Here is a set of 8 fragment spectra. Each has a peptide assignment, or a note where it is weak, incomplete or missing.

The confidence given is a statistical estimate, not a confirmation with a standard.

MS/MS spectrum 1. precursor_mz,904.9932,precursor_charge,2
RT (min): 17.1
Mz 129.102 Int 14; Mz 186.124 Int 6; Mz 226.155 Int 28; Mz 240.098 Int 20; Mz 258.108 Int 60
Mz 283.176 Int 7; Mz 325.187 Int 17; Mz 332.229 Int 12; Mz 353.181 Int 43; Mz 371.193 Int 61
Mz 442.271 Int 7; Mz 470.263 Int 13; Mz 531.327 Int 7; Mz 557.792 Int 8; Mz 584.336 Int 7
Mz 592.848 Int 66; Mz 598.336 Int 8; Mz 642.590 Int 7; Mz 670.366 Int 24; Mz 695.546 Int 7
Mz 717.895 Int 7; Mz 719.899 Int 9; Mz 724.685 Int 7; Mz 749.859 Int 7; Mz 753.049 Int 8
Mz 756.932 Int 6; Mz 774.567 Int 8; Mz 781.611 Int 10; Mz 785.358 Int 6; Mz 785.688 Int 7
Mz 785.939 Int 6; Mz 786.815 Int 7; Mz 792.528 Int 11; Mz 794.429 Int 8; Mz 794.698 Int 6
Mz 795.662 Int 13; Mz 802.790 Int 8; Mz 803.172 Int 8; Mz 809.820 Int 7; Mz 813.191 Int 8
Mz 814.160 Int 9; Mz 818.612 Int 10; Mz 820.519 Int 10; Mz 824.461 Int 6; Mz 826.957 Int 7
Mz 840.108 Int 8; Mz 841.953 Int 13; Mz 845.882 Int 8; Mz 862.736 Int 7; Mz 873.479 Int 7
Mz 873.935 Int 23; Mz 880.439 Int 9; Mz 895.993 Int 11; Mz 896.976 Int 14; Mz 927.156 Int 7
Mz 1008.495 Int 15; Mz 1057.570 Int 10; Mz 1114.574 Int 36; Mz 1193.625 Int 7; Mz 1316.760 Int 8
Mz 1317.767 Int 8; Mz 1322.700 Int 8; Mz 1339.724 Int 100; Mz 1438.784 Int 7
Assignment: EQIVPKPEEEVAQK[Carbamidomethyl]K
Match probability: 40%
Could also be: none
Identified fragments:
- y11, 1339.72
- b3, 371.19
- b2, 258.11
- b3-H2O, 353.18
- y9, 1114.57
- int PK, 226.16
- y11++, 670.37
- b2-H2O, 240.10
- y1-H2O, 129.10
- b4, 470.26
- y2, 332.23
- parent-H2O++, 895.99
- y12++, 719.90
- y9++, 557.79
- y11-NH3, 1322.70
- y12, 1438.78
- y4, 531.33

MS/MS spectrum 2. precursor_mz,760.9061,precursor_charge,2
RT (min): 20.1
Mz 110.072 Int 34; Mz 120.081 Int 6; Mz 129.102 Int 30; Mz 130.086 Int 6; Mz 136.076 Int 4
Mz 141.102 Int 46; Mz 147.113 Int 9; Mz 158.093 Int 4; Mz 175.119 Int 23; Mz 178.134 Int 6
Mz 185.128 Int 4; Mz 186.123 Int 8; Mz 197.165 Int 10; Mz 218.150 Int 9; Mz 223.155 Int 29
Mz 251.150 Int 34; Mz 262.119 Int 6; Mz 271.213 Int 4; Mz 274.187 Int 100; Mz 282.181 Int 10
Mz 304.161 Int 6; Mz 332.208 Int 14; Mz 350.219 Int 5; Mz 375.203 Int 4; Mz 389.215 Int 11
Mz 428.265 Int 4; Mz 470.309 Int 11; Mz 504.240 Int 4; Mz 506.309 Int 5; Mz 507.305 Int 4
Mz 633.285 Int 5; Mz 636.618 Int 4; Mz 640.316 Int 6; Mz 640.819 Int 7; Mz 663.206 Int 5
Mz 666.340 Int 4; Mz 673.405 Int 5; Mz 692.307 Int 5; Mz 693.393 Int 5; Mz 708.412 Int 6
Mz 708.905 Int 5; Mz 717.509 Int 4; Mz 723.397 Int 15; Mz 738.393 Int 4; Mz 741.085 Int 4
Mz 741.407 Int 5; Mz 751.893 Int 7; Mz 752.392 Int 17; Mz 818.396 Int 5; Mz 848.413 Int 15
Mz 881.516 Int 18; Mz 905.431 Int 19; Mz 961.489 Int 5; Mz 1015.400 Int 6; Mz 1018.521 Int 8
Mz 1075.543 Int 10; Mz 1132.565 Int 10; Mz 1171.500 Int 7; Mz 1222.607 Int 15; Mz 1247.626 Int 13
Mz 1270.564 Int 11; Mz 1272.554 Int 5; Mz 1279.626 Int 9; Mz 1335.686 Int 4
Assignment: K[Carbamidomethyl]LFNLSKEDDVR
Match probability: 40%
Could also be: [Carbamidomethyl]-KLFNLSKEDDVR, 30%
The fragments leave the site open.
Identified fragments (top candidate):
- y2, 274.19
- y1, 175.12
- parent-NH3++, 752.39
- y7, 848.41
- y10, 1222.61
- b10, 1247.63
- y3, 389.22
- b2-NH3, 282.18
- y9, 1075.54
- parent-H2O++, 751.89
- imm F, 120.08
- y8, 961.49
- y5, 633.29
- b5, 673.41
- int LFN, 375.20
- y11, 1335.69
- y1-NH3, 158.09
- y4, 504.24
- b3-H2O, 428.27
- a2, 271.21

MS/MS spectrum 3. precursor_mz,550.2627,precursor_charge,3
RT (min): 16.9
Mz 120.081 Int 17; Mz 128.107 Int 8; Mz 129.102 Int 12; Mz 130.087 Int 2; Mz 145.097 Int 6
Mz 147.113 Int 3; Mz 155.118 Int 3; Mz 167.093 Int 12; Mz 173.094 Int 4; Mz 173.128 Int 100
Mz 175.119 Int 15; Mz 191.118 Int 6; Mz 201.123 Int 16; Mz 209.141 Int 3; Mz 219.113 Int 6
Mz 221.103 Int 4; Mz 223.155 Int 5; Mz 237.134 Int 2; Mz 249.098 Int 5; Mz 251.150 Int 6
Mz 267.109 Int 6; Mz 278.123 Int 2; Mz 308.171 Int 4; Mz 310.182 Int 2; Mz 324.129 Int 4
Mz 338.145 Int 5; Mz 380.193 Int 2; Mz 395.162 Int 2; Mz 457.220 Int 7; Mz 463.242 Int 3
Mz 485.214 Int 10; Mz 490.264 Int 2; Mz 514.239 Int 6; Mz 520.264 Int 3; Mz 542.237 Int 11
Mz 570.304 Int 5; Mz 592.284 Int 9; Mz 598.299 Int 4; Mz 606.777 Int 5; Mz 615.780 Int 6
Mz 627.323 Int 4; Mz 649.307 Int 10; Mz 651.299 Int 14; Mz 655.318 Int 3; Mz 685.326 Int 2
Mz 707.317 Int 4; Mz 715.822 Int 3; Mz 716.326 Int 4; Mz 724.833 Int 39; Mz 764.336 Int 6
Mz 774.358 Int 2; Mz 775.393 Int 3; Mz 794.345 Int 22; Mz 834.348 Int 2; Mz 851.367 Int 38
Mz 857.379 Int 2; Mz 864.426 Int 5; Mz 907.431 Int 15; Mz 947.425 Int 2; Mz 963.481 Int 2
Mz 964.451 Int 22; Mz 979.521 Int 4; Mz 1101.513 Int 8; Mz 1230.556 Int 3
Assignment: TVFAEHISDEC[Carbamidomethyl]K[Carbamidomethyl]R
Match probability: 45%
Could also be: TVFAEHISDE[Carbamidomethyl]C[Carbamidomethyl]KR, 15%; TVFAEHISD[Carbamidomethyl]EC[Carbamidomethyl]KR, 15%
The fragments leave the site open.
Identified fragments (top candidate):
- a2, 173.13
- y11++, 724.83
- y6, 851.37
- y7, 964.45
- imm F, 120.08
- b2, 201.12
- y1, 175.12
- y10++, 651.30
- int FAEH, 485.21
- y4, 649.31
- y8, 1101.51
- int EH, 267.11
- y5, 764.34
- y9++, 615.78
- int FA, 219.11
- int FA-CO, 191.12
- int HI, 251.15
- int EH-H2O, 249.10
- int AEH, 338.15
- int HI-CO, 223.16
- y9-H2O++, 606.78
- y11-NH3++, 716.33
- y11-H2O++, 715.82
- y3, 520.26
- y9, 1230.56
- y6-NH3, 834.35
- int EHI, 380.19
- b6, 685.33
- y7-NH3, 947.43

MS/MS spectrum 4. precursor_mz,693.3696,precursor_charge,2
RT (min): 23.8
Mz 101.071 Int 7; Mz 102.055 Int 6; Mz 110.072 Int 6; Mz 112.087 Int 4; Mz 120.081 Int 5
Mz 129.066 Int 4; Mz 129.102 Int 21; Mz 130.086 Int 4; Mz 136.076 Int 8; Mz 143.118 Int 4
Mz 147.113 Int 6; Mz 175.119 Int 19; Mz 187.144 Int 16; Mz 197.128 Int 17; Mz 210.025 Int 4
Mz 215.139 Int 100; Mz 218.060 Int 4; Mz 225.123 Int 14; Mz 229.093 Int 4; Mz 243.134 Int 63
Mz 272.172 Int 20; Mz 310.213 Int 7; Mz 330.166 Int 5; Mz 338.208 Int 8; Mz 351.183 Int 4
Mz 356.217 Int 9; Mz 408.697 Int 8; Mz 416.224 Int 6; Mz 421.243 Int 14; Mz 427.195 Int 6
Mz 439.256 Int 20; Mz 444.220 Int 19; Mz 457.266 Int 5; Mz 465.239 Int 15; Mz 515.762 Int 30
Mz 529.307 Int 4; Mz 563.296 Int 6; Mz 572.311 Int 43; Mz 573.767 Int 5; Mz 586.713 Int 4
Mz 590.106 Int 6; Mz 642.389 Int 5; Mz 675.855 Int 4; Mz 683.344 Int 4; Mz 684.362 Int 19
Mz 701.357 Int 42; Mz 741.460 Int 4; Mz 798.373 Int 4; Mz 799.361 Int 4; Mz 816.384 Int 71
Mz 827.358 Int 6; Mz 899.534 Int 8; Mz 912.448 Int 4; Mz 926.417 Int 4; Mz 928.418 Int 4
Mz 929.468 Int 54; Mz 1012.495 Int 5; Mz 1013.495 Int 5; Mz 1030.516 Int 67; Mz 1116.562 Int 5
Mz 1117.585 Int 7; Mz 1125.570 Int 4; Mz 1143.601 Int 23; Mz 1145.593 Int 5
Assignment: ELLTLDEKD[Carbamidomethyl]PR
Match probability: 75%
Could also be: none
Identified fragments:
- a2, 215.14
- y6, 816.38
- y8, 1030.52
- b2, 243.13
- y7, 929.47
- y4, 572.31
- y5, 701.36
- y8++, 515.76
- y9, 1143.60
- b4-H2O, 439.26
- y2, 272.17
- y3, 444.22
- parent-H2O++, 684.36
- y1, 175.12
- y7++, 465.24
- b2-H2O, 225.12
- b3, 356.22
- y6++, 408.70
- b3-H2O, 338.21
- y3-NH3, 427.20
- a1, 102.06
- y9-H2O++, 563.30
- y8-NH3, 1013.50
- b4, 457.27
- int TLD, 330.17
- y6-NH3, 799.36
- imm R-NH3, 112.09
- y5-H2O, 683.34
- y6-H2O, 798.37
- y5++, 351.18
- y7-NH3, 912.45

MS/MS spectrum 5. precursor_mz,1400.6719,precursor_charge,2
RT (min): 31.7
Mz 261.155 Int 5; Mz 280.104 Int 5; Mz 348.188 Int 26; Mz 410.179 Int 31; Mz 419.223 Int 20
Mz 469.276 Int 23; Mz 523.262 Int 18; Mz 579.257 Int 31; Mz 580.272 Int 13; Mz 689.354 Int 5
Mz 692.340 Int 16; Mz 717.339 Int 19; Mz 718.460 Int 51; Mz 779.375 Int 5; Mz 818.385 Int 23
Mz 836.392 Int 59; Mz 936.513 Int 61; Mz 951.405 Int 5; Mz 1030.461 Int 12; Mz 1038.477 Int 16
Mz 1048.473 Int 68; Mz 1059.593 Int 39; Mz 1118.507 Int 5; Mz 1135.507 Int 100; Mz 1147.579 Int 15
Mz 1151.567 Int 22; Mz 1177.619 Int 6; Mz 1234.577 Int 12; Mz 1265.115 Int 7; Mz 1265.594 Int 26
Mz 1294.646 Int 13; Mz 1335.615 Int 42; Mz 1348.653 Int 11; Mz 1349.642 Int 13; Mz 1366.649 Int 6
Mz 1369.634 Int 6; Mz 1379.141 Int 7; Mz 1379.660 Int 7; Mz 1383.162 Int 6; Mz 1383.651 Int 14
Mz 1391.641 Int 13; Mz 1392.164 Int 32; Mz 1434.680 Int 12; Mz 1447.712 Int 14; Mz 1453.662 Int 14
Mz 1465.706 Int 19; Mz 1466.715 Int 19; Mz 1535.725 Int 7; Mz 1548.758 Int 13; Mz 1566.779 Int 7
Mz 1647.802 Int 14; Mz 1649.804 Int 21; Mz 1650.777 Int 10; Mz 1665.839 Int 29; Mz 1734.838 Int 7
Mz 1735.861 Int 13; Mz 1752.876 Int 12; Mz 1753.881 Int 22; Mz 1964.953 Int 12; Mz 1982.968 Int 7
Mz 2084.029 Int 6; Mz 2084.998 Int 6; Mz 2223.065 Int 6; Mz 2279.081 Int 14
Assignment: TNH[Carbamidomethyl]IGHTGYLNTVTVSPDGSLC[Carbamidomethyl]ASGGK
Match probability: 40%
Could also be: [Carbamidomethyl]-TNHIGHTGYLNTVTVSPDGSLC[Carbamidomethyl]ASGGK, 30%
The fragments leave the site open.
Identified fragments (top candidate):
- y12, 1135.51
- y11, 1048.47
- y9, 836.39
- y14, 1335.62
- parent-NH3++, 1392.16
- y6, 579.26
- b3, 410.18
- b15, 1665.84
- b11, 1265.59
- y4, 348.19
- b7, 818.39
- b10, 1151.57
- b16 13C, 1753.88
- y17, 1649.80
- y5, 419.22
- b13 13C, 1466.72
- b6, 717.34
- b13, 1465.71
- b4, 523.26
- y7, 692.34
- b9, 1038.48
- b13-H2O, 1447.71
- b15-H2O, 1647.80
- b5, 580.27
- parent-H2O++, 1391.64
- b16-NH3, 1735.86
- b14-H2O, 1548.76
- b12-NH3, 1349.64
- y13, 1234.58
- b18, 1964.95
- b16, 1752.88
- y11-H2O, 1030.46
- y15, 1434.68
- b12-H2O, 1348.65
- b14, 1566.78
- b16-H2O, 1734.84
- y20, 1982.97
- y16, 1535.73
- b12, 1366.65
- y21, 2084.03
- y8, 779.38
- y3, 261.16
- y10, 951.41

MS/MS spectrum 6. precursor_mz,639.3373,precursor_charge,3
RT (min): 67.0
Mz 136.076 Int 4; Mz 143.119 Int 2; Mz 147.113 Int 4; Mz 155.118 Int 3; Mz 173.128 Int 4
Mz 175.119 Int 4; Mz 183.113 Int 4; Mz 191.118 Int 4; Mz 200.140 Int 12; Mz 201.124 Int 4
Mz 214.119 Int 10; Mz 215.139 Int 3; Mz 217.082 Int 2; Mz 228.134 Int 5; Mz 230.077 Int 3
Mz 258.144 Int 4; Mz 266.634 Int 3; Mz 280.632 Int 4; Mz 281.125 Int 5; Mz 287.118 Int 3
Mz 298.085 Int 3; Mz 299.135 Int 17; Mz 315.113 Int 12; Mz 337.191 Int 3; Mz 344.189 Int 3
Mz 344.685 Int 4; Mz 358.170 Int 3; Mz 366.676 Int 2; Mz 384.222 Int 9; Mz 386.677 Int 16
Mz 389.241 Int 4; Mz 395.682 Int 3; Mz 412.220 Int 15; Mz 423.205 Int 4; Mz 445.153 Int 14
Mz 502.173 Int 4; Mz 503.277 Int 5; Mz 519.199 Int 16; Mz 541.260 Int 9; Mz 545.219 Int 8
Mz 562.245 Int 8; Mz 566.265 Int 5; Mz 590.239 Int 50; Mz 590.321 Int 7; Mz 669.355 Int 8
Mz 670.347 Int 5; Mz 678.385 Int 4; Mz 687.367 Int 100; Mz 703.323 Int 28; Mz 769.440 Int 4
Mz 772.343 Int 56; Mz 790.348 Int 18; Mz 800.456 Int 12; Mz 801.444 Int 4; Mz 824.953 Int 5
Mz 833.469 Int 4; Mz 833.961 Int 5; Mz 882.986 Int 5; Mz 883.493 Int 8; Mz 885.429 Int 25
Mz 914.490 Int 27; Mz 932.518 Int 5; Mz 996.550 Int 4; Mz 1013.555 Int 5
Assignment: [Carbamidomethyl]-C[Carbamidomethyl]PFGALSIVNLPSNLEK
Match probability: 75%
Could also be: none
Identified fragments:
- y6, 687.37
- b7-H2O, 772.34
- b5, 590.24
- b6, 703.32
- y8, 914.49
- b8-H2O, 885.43
- b7, 790.35
- int PSN, 299.14
- b4, 519.20
- int NLPS, 412.22
- y7, 800.46
- int NL-CO, 200.14
- b2, 315.11
- int VN, 214.12
- int PSNLE, 541.26
- y6-H2O, 669.36
- a5, 562.25
- y5, 590.32
- int PSN-H2O, 281.13
- y6-NH3, 670.35
- y9, 1013.56
- int NL, 228.13
- y4, 503.28
- y2-H2O, 258.14
- int LS, 201.12
- y1, 147.11
- y15++, 801.44
- int LS-H2O, 183.11
- int LS-CO, 173.13
- y9-NH3, 996.55
- y3, 389.24
- y6++, 344.19
- a2, 287.12

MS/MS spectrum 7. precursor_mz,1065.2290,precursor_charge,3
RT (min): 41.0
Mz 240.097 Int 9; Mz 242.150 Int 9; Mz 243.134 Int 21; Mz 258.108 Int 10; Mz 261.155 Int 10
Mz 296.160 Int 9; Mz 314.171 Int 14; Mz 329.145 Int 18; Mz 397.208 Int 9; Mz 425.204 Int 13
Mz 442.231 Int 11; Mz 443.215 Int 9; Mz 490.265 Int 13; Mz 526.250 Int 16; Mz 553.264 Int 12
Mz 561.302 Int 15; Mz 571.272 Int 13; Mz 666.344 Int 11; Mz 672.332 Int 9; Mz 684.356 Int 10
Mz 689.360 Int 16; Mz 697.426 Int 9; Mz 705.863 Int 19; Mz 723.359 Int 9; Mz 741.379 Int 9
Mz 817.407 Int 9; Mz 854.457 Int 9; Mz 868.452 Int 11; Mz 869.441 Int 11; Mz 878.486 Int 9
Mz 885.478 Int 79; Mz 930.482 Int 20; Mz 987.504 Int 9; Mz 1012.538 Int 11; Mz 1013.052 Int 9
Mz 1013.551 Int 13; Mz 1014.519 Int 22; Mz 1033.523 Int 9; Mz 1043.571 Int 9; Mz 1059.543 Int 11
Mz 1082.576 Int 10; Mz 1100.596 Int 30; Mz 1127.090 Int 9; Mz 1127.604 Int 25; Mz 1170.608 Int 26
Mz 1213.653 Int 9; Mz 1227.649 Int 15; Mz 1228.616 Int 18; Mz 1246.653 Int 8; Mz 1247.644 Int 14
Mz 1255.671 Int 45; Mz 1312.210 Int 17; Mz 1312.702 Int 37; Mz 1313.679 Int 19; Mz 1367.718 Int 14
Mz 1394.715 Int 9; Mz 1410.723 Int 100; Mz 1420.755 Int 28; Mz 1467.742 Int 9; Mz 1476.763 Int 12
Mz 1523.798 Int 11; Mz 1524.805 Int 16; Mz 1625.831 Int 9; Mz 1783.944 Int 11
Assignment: ELAEQLGLSTGEKEK[Carbamidomethyl]LPGELEPVQATQNK
Match probability: 35%
Could also be: ELAEQLGLSTGEK[Carbamidomethyl]EKLPGELEPVQATQNK, 20%; ELAEQLGLSTGEKE[Carbamidomethyl]KLPGELEPVQATQNK, 10%; ELAEQLGLSTGE[Carbamidomethyl]KEKLPGELEPVQATQNK, 5%
The fragments leave the site open.
Identified fragments (top candidate):
- y13, 1410.72
- y8, 885.48
- y23++, 1255.67
- y24++ 13C, 1312.70
- y21++, 1170.61
- y10, 1127.60
- y9, 1014.52
- b2, 243.13
- y12, 1313.68
- y13++, 705.86
- int AEQ, 329.15
- b12, 1228.62
- y24++, 1312.21
- y6, 689.36
- int PGELE, 526.25
- y14 13C, 1524.81
- y5, 561.30
- b3, 314.17
- y25-NH3++, 1367.72
- b4-H2O, 425.20
- y4, 490.27
- b5, 571.27
- b5-H2O, 553.26
- int LAEQ, 442.23
- parent-NH3+++, 1059.54
- b16, 1783.94
- b6-H2O, 666.34
- y14, 1523.80
- y8-NH3, 868.45
- int EQ, 258.11
- b6, 684.36
- y2, 261.16
- b26-NH3++, 1394.72
- b7-H2O, 723.36
- y6-NH3, 672.33
- b8, 854.46
- b7, 741.38
- int LPGE, 397.21
- int EQ-H2O, 240.10
- int QL, 242.15
- b14-H2O, 1467.74
- b3-H2O, 296.16
- b4, 443.22
- y20++, 1127.09
- y23-H2O++, 1246.65

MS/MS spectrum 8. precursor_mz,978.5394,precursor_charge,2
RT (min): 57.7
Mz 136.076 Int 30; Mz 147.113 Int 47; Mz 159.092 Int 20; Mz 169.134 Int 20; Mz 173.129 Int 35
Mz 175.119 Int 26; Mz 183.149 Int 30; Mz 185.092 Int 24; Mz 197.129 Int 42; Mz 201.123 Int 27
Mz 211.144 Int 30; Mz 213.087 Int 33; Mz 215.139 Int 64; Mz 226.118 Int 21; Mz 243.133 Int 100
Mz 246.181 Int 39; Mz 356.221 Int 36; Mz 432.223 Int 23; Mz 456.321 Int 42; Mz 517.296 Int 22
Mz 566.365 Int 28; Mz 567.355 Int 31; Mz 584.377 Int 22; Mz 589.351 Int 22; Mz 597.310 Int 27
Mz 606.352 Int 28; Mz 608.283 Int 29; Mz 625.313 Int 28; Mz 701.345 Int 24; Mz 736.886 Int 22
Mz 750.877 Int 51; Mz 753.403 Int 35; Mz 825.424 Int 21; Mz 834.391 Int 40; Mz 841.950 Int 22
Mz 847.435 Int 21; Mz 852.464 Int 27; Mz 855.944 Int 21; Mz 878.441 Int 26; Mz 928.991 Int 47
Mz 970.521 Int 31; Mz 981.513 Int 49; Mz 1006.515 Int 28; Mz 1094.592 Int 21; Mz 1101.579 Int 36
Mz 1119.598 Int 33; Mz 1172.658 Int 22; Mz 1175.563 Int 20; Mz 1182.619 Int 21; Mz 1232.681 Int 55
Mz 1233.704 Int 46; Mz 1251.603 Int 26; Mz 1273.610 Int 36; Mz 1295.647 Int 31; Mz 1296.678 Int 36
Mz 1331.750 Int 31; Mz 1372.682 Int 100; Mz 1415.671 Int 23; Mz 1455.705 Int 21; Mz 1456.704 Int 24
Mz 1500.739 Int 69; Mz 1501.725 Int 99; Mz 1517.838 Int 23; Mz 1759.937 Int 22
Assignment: VPAGNWVLIEGVDQPIVK + a sodium ion in place of a proton (+21.982 Da) (site open)
Match probability: 90%
Could also be: none
Identified fragments:
- b13, 1372.68
- b14, 1500.74
- y11, 1232.68
- y1, 147.11
- y17++, 928.99
- b2, 197.13
- y4, 456.32
- y2, 246.18
- y10-H2O, 1101.58
- y10, 1119.60
- y5-NH3, 567.36
- y12, 1331.75
- b6-NH3, 608.28
- b6, 625.31
- y9, 1006.52
- a6, 597.31
- y13, 1517.84
- y5, 584.38
- y16, 1759.94
- int PAG, 226.12
- imm W, 159.09
- a2, 169.13

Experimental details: Sampled organism(s): Homo sapiens. The study asks how SIRT6 and the anaphase-promoting complex (APC/C) regulate each other during mitosis. HEK293T cells stably expressing FLAG-tagged SIRT6 or an empty vector were arrested in mitosis with paclitaxel, and anti-FLAG immunoprecipitates were analysed by affinity purification mass spectrometry to find SIRT6 interaction partners. Experimental condition: strain: HEK293T; material: cells; treatment: paclitaxel (mitotic arrest); time: mitosis; medium: DMEM with 10% fetal bovine serum; extract: anti-FLAG immunoprecipitation, in-gel digest. Cleavage enzyme: trypsin. Mass spectrometer: Q Exactive HF. Fragmentation method: HCD.